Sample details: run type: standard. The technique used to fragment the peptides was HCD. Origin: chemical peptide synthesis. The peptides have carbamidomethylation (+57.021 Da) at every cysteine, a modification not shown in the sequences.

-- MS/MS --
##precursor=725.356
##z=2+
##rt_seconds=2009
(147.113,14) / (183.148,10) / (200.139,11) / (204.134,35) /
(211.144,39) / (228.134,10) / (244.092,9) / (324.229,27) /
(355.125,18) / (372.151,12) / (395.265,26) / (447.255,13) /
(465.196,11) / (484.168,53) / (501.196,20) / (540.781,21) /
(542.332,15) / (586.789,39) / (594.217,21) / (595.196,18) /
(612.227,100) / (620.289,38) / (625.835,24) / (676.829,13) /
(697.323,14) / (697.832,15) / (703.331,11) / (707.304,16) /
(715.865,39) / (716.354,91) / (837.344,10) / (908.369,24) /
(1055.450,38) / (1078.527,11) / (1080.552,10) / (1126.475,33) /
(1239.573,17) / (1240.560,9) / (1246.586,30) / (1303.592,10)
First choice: PLLAFACDDKDGK
Match confidence: very high
Modifications: only the fixed ones
Molecular formula: C63H100N16O21S
Monoisotopic mass: 1448.6970 Da
Explained intensity: 49%
Fragment matches: p-H2O++ 716.354, b2+ 211.144, y11++ 620.289, y9+ 1055.450, y2+ 204.134, y10+ 1126.475, b11+ 1246.586, b3+ 324.229, b4+ 395.265, y8+ 908.369, y11+ 1239.573, b5+ 542.332, y1+ 147.113, y4+ 447.255, y12++ 676.829, a2+ 183.148, y7+ 837.344, b12+ 1303.592